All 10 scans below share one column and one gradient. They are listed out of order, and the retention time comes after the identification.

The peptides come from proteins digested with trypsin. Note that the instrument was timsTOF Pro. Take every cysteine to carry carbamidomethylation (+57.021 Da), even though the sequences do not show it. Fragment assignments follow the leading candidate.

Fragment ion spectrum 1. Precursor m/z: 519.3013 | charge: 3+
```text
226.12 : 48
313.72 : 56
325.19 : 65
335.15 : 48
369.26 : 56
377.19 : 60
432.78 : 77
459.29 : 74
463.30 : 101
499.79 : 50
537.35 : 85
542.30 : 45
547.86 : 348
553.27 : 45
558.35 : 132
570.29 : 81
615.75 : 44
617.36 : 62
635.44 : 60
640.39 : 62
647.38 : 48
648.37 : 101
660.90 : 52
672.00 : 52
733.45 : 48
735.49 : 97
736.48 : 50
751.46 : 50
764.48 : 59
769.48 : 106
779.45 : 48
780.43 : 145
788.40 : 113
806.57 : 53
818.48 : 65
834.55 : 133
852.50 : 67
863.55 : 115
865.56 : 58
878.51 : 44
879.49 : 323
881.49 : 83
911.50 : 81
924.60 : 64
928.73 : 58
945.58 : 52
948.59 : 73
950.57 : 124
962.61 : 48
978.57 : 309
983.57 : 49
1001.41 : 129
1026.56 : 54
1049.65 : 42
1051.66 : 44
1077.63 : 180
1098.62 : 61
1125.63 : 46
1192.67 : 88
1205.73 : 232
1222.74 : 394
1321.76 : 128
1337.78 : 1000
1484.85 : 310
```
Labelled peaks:
mz,ion
459.29,y4
558.35,y5 +V
924.60,y8 +RPI
547.86,y10++ +GL
1222.74,y11 +Q
1337.78,y12 +D
1484.85,y13 +F
788.40,b7
648.37,b12++
751.46,y7-NH3
1205.73,y11-NH3
660.90,y12-NH3++
Rank 1: AFDQGLRPIVVVNK (confidence 99%)
tR = 51.5 min

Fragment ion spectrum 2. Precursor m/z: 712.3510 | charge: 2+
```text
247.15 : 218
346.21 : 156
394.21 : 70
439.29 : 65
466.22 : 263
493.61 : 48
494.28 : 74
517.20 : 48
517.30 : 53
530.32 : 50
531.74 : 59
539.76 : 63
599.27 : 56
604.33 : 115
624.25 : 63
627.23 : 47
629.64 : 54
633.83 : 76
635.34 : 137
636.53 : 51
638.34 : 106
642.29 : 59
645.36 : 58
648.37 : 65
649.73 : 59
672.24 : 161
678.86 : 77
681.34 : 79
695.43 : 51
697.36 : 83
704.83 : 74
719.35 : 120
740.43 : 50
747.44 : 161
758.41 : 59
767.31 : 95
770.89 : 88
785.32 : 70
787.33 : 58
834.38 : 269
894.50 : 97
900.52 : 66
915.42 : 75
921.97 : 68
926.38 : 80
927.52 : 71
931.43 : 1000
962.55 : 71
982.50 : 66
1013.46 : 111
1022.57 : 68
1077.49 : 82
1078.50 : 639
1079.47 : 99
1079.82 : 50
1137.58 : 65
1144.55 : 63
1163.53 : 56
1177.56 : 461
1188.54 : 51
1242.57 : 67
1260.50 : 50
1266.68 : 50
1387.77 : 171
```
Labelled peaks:
mz,ion
517.30,y4
604.33,y5 +S
719.35,y6 +D
834.38,y7 +D
931.43,y8 +P
466.22,y8++
1078.50,y9 +F
539.76,y9++
1177.56,y10 +V
247.15,b2 +FV
346.21,b3 +V
672.24,int(PDDSEQ)
Rank 1: FVVFPDDSEQLK (confidence 99%)
tR = 61.9 min

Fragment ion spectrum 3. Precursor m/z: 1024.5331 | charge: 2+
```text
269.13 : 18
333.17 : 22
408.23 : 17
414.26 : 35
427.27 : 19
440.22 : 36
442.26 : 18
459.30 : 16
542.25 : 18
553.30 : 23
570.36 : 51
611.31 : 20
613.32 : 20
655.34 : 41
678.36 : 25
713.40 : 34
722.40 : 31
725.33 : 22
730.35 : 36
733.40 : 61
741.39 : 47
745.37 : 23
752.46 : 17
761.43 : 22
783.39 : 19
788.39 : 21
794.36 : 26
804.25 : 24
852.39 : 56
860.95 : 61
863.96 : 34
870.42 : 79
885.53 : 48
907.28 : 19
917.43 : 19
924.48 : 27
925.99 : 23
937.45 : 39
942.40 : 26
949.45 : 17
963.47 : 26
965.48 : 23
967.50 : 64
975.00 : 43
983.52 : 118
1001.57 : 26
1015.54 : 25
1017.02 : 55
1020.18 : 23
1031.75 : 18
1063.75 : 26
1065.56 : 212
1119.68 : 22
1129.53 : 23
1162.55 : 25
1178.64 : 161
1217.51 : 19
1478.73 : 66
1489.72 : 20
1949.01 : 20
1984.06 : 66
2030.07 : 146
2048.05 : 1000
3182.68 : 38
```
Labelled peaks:
mz,ion
333.17,y3 +GEK
722.40,y6 +YIL
1065.56,y9 +PVM(ox)
1178.64,y10 +L
1478.73,y13 +GNE
924.48,y17++
1949.01,y18 +T
975.00,y18++
442.26,b5
741.39,b8 +QGN
870.42,b9 +E
983.52,b10 +L
1489.72,b14
553.30,b6-NH3
965.48,b10-H2O
1015.54,precursor-H2O++
Rank 1: VTGAIQGNELPVM(ox)YILGEK (confidence 99%)
tR = 79.8 min

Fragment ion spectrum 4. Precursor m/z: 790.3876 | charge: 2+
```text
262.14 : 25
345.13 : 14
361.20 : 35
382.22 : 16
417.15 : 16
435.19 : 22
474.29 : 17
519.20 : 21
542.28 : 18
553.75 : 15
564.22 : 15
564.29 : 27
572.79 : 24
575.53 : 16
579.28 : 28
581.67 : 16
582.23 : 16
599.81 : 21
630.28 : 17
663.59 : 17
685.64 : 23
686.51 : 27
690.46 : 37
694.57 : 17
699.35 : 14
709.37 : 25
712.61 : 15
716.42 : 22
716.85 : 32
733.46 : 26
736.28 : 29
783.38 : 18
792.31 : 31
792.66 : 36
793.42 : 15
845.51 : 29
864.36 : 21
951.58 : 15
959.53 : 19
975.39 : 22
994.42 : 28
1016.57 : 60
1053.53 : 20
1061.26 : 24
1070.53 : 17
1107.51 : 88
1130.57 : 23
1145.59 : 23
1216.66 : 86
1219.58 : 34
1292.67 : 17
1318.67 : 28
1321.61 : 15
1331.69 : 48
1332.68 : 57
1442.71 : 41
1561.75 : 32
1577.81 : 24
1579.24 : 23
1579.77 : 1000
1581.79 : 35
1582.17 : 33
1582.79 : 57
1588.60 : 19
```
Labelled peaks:
mz,ion
262.14,y2 +DK
361.20,y3 +V
474.29,y4 +I
716.42,y6 +EI
959.53,y8 +DK
1016.57,y9 +G
1145.59,y10 +E
1216.66,y11 +A
1331.69,y12 +D
716.85,y13++ +T
435.19,b4
564.22,b5 +E
736.28,b7 +GD
864.36,b8 +K
553.75,b10++ +EI
1219.58,b11 +I
1318.67,b12 +V
564.29,y10-H2O++
599.81,y11-H2O++
975.39,b9-H2O
1579.77,precursor
Rank 1: FTDAEGDKEIIVDK (confidence 99%)
tR = 33.6 min

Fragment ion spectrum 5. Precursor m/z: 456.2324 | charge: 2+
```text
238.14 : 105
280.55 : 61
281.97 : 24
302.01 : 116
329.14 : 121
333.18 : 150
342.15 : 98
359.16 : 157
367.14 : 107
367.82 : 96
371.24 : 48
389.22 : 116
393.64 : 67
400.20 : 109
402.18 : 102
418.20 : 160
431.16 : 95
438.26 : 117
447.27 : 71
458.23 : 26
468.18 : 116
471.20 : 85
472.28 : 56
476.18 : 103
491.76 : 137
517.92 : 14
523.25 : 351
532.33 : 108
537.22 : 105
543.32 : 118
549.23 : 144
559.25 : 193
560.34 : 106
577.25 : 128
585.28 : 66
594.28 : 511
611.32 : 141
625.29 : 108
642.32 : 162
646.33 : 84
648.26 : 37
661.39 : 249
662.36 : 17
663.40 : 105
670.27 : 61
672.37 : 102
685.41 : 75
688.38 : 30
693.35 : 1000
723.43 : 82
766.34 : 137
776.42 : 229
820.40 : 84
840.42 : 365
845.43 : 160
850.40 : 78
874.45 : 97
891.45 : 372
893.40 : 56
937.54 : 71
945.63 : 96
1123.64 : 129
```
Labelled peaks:
mz,ion
523.25,y4
594.28,y5 +A
693.35,y6 +V
840.42,y7 +F
389.22,b4
577.25,y5-NH3
Rank 1: AFVAFDNK (confidence 98%)
tR = 34.8 min

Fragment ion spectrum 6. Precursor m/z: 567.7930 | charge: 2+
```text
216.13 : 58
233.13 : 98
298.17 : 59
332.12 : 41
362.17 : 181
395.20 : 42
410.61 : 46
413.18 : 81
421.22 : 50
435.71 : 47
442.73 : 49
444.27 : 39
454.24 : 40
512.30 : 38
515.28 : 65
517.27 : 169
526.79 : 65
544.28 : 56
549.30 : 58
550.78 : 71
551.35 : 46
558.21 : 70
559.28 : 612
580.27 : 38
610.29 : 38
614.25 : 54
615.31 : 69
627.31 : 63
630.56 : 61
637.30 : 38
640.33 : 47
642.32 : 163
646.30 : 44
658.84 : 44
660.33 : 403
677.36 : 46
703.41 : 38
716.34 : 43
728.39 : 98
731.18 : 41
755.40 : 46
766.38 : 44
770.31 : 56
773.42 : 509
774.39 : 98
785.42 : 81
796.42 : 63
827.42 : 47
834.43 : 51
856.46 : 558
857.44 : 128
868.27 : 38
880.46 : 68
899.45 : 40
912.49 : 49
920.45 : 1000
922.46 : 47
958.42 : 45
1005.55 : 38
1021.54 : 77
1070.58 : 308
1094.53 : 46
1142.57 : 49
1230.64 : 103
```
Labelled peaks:
mz,ion
559.28,y4
660.33,y5 +T
773.42,y6 +I
920.45,y7 +M(ox)
517.27,y8++ +L
362.17,b3 +TLM(ox)
642.32,y5-H2O
755.40,y6-H2O
512.30,b5-CH4SO
Rank 1: TLM(ox)ITPWEK (confidence 99%)
tR = 51.9 min

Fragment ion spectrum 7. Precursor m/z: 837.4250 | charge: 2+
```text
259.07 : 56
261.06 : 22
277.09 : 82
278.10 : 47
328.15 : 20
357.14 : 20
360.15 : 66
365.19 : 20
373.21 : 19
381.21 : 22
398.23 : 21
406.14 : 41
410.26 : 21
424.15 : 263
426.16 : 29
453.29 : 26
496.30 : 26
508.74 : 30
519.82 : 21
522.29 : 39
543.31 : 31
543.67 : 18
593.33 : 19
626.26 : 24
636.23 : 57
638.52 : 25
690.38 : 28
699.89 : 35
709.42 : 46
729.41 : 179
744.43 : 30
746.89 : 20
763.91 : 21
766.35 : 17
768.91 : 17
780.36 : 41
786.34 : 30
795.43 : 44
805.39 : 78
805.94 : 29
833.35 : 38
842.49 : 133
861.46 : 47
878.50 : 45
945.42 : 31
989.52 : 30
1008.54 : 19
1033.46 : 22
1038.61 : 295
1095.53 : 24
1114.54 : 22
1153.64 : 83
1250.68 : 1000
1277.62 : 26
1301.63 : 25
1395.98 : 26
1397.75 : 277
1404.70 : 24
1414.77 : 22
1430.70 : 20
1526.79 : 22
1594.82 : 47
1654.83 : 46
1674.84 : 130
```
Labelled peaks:
mz,ion
373.21,y3 +EPK
543.31,y5 +AV
729.41,y7 +SV
842.49,y8 +I
1038.61,y10 +PV
519.82,y10++
1153.64,y11 +D
1250.68,y12 +P
1397.75,y13 +F
1526.79,y14 +E
763.91,y14++
277.09,b2 +M(ox)E
424.15,b3 +F
636.23,b5 +PD
945.42,b8 +PVI
1301.63,b12
1430.70,b13 +E
690.38,y13-H2O++
259.07,b2-H2O
360.15,b3-CH4SO
406.14,b3-H2O
522.29,int(PDPVI)
Rank 1: M(ox)EFPDPVISVAVEPK (confidence 99%)
tR = 73.0 min

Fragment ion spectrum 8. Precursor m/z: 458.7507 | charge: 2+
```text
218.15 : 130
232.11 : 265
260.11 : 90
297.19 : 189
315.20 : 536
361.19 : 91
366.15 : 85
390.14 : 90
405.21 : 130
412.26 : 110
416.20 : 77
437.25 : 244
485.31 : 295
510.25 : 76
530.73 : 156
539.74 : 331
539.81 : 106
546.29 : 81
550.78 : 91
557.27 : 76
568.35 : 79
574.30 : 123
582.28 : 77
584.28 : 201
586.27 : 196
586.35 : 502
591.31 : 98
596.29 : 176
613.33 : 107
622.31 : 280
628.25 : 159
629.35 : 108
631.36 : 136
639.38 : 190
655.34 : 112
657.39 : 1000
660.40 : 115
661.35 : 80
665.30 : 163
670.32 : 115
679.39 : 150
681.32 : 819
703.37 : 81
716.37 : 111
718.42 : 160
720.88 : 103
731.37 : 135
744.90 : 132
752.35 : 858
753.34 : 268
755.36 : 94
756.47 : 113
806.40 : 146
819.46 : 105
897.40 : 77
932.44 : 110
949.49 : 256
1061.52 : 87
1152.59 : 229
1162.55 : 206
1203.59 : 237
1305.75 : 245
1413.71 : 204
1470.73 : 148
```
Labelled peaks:
mz,ion
218.15,y2 +AK
315.20,y3 +P
485.31,y5 +GI
586.35,y6 +T
657.39,y7 +A
756.47,y8 +V
260.11,b2 +CV
568.35,y6-H2O
639.38,y7-H2O
584.28,b6-H2O
232.11,a2
Rank 1: CVATGIPAK (confidence 99%)
tR = 18.4 min

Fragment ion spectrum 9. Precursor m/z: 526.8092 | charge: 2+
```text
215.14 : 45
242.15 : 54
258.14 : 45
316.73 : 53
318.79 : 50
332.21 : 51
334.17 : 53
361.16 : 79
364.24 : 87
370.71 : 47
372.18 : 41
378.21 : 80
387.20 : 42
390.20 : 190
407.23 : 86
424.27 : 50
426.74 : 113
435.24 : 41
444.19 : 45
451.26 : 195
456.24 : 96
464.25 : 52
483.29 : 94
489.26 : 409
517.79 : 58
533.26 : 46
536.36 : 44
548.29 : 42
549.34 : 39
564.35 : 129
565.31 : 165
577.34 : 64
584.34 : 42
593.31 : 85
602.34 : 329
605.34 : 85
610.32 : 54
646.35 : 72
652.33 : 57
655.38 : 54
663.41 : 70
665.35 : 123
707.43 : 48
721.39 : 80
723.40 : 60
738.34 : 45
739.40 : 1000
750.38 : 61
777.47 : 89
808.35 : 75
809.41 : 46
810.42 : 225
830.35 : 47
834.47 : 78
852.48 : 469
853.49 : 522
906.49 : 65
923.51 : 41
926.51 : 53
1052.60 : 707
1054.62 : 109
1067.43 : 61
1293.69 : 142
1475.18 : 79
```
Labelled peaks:
mz,ion
390.20,y4
489.26,y5 +V
602.34,y6 +L
739.40,y7 +H
852.48,y8 +I
426.74,y8++
483.29,y9++ +I
451.26,b4
564.35,b5 +L
663.41,b6 +V
332.21,b6++
777.47,b8 +GG
906.49,b9 +E
258.14,y2-H2O
372.18,y4-H2O
584.34,y6-H2O
721.39,y7-H2O
834.47,y8-H2O
517.79,precursor-H2O++
1052.60,precursor
Rank 1: SIIHLVGGEK (confidence 99%)
tR = 29.3 min

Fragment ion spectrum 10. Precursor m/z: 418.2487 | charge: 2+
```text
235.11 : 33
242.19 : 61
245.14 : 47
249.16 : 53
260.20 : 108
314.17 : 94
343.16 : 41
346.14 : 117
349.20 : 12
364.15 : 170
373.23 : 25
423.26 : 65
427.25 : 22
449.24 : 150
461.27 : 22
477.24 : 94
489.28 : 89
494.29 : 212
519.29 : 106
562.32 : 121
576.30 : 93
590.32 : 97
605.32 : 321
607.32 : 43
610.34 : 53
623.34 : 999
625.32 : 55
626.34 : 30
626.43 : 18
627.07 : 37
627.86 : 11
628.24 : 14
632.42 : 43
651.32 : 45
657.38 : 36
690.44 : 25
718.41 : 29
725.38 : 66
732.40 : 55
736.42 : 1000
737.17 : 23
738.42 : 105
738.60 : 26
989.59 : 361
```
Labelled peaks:
mz,ion
260.20,y2 +LK
423.26,y3 +Y
494.29,y4 +A
623.34,y5 +E
736.42,y6 +L
576.30,b5
242.19,y2-H2O
718.41,y6-H2O
235.11,int(AY)
314.17,int(LEA)
346.14,int(EAY-H2O)
364.15,int(EAY)
Rank 1: VLEAYLK (confidence 99%)
tR = 36.3 min